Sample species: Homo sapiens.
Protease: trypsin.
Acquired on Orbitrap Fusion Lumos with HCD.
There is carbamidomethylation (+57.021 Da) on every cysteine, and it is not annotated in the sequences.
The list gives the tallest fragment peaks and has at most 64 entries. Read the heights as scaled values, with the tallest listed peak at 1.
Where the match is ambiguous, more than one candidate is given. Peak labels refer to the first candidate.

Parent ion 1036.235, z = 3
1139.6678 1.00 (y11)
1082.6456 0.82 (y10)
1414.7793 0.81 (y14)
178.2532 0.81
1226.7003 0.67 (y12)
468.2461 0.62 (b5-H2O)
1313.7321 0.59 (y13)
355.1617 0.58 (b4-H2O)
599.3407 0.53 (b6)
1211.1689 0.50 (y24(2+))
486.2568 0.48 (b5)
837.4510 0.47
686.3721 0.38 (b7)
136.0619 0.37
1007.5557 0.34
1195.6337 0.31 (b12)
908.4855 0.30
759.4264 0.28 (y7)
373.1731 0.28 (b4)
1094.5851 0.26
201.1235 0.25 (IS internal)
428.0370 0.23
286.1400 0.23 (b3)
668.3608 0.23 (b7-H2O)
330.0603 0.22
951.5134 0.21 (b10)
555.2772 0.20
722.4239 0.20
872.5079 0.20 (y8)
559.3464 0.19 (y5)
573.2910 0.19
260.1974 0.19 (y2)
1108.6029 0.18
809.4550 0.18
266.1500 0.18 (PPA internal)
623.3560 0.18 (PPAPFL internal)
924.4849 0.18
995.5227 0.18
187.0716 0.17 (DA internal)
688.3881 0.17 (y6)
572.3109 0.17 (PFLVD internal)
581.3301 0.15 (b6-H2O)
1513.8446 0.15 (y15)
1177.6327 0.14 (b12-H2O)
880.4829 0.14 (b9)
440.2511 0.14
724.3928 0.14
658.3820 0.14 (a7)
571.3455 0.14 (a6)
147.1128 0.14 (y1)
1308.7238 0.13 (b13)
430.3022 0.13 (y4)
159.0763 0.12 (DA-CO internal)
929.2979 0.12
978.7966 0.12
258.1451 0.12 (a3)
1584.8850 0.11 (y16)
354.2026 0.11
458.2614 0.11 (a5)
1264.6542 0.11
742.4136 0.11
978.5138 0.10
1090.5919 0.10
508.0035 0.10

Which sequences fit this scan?
DGISLISPPAPFLVDAVTSSGPILAEEAVLK (firm)

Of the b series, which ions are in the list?
b3, b4, b5, b6, b7, b9, b10, b12 and b13.

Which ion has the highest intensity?
mz=1139.6678; ion=y11; description=the last 11 residues (GPILAEEAVLK), charge 1+

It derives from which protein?
Band 4.1-like protein 5 (EPB41L5, Q9HCM4), residues 694 to 724.